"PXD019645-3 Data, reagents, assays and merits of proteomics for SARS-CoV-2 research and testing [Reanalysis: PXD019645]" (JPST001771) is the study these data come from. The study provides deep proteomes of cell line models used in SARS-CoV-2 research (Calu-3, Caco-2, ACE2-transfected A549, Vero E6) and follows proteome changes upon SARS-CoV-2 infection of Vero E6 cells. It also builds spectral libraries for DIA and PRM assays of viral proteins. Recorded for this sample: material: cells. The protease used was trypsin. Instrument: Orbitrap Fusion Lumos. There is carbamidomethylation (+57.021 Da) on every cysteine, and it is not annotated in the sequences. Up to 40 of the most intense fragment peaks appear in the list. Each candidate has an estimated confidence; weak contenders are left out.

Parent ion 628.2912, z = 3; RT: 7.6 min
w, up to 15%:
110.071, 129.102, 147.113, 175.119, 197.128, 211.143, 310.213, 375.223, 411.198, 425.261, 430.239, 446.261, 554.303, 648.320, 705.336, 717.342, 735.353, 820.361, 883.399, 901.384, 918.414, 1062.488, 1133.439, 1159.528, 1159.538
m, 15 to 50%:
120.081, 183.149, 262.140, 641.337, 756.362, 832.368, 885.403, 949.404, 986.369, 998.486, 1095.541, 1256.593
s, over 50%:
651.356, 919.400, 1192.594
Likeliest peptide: SSVHSEEDDFVPELHR (prob. 0.99)
Modified residues: none; Formula: C80H119N23O30; Matched intensity: 27%; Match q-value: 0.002
Annotation: y1 +R at 175.12; y3 +LH at 425.26; y4 +E at 554.30; y5 +P at 651.36; y10 at 1256.59; b4 at 411.20; b9 at 986.37; b10 +F at 1133.44; Imm-H at 110.07; Imm-F at 120.08